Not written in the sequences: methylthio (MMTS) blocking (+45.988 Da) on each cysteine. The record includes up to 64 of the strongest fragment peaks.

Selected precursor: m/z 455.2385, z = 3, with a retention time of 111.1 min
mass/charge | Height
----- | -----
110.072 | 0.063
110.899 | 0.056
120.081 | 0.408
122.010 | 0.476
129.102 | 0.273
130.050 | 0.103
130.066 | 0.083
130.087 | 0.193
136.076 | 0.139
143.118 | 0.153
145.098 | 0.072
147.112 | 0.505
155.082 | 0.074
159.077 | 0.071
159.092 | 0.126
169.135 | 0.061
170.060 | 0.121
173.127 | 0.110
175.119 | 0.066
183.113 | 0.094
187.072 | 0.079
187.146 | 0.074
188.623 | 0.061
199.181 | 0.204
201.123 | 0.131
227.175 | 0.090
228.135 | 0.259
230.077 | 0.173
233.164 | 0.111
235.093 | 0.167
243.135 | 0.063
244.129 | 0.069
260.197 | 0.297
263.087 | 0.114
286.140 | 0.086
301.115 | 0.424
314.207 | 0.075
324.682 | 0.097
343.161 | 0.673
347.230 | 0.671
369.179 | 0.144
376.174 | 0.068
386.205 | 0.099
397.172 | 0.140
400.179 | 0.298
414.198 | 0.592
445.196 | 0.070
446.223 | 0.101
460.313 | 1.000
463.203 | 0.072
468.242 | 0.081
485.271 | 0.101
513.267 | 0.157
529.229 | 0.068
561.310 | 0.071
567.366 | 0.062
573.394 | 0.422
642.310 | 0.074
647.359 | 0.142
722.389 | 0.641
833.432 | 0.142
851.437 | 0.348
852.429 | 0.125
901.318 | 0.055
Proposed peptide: INDAVECLLSLK
Match confidence: very strong
Modified residues: only the fixed ones; Theoretical neutral mass: 1362.6887 Da; Mass error: +3.6 ppm; Bonds covered: 10 of 11; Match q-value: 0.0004; Stretches of unproven order: I1-N2
Matched peaks: 129.102 is y1-H2O; 130.087 is y1-NH3; 147.112 is y1; 159.077 is int DA-CO; 173.127 is int LS-CO; 183.113 is int LS-H2O; 187.072 is int DA; 199.181 is int LL-CO; 201.123 is int LS; 227.175 is int LL; 228.135 is b2; 230.077 is int ND; 235.093 is int CL-CO; 260.197 is y2; 263.087 is int CL; 286.140 is int DAV; 301.115 is int NDA; 314.207 is int LLS; 343.161 is b3; 347.230 is y3; 376.174 is int CLL; 386.205 is a4; 397.172 is b4-NH3; 414.198 is b4; 460.313 is y4; 463.203 is int CLLS; 485.271 is a5; 513.267 is b5; 573.394 is y5; 642.310 is b6; 722.389 is y6; 833.432 is y7-H2O; 851.437 is y7

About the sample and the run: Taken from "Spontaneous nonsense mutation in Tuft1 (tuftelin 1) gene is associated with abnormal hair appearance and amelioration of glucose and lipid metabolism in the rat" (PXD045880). Organism: Rattus norvegicus. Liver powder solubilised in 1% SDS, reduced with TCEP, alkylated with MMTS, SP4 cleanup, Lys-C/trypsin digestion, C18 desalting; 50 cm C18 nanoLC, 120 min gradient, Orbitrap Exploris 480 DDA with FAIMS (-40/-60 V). Conditions of this sample: strain: BXH6 recombinant inbred; material: liver; genotype: wild type. Enzymatic digestion was performed using trypsin. For these measurements the instrument was Orbitrap Exploris 480 and fragmentation was done by HCD.